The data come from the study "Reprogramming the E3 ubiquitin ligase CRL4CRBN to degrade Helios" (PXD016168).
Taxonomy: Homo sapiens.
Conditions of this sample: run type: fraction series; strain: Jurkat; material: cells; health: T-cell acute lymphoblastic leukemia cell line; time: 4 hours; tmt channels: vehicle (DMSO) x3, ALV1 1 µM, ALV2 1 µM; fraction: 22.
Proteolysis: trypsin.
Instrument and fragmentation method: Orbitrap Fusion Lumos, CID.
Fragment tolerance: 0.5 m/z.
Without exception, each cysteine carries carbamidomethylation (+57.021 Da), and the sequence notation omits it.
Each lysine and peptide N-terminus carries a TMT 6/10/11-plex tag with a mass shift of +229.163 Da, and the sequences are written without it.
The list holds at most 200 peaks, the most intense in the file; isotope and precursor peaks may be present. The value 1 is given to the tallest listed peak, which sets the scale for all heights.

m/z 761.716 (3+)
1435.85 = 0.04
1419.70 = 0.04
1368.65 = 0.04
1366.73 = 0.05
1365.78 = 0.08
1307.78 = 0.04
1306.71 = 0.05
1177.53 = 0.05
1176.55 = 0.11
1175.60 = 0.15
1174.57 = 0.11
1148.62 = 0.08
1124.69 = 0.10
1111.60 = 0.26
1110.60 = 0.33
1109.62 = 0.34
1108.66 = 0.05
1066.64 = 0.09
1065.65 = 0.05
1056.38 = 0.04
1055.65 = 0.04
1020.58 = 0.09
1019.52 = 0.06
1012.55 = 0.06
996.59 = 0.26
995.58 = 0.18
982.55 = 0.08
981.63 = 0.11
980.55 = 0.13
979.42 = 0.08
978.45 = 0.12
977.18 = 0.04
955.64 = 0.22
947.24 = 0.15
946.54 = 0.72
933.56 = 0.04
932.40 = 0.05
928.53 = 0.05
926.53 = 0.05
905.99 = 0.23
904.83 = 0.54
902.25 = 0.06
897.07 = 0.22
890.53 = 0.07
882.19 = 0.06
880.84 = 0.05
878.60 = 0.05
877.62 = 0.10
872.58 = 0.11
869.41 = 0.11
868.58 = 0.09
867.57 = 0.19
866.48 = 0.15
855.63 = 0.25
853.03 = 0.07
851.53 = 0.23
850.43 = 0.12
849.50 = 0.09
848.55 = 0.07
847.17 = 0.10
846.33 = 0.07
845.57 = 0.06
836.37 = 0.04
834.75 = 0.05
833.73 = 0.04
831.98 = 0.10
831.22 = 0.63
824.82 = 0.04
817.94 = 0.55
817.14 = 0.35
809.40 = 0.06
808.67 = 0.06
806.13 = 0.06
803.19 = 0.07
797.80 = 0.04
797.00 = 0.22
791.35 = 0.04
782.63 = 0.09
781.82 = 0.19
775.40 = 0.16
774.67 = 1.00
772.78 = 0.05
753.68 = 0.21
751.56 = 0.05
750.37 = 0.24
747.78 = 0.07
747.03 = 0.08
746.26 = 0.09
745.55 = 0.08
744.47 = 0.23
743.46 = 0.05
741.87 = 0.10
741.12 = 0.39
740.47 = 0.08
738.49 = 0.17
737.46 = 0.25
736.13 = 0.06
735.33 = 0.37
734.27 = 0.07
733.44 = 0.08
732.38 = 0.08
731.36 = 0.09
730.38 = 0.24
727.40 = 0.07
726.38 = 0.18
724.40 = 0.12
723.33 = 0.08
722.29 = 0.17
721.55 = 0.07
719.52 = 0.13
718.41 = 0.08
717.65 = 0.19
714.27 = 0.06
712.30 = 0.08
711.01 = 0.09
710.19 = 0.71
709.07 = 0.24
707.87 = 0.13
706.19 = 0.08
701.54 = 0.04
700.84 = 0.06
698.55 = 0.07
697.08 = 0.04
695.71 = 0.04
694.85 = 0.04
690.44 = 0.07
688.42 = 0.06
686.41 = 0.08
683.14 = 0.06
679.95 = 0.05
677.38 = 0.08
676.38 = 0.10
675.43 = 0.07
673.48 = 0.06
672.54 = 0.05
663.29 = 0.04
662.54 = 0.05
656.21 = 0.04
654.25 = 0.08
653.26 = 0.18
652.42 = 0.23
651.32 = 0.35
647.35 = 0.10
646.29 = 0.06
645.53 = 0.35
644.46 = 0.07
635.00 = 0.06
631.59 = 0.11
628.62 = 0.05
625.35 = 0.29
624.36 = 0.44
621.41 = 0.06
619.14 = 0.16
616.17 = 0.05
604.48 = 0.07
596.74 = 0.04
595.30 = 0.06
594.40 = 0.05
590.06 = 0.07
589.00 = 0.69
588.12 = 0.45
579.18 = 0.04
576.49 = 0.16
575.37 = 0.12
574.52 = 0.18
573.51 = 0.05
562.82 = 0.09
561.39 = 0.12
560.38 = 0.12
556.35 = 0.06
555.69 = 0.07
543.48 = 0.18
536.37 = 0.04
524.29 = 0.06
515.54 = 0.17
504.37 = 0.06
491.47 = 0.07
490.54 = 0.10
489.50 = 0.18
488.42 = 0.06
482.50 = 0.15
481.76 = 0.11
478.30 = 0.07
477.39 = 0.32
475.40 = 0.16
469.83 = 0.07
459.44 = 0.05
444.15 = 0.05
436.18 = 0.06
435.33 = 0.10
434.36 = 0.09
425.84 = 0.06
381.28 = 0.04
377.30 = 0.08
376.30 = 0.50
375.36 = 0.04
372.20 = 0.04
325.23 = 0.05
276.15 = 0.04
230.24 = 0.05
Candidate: YMELTIEPVQQAGCSATR 90%
Formula: C94[13C]4H160N25[15N]O32S2
Theoretical neutral mass: 2282.1238 Da
Matched intensity: 13%
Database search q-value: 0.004
Source protein: Transmembrane protein 44 (TMEM44, Q2T9K0)
Taxon: Homo sapiens
Precursor neutral mass: 2282.126 Da
Residues whose order the peaks leave open: Y1-M2, E3-T5, P8-V9, S15-A16, T17-R18
What each peak is:
ion	m/z
y2	276.15
y4	434.36
b2	524.29
y11++	588.12
y5	594.40
y6	651.32
y13++	709.07
b10++	717.65
y7	722.29
y7 isotope	723.33
b12++	817.14
b5-H2O	849.50
y8	850.43
b5	867.57
b5 isotope	868.58
y9	978.45
y9 isotope	979.42
b6	980.55
b7	1109.62
y11	1174.57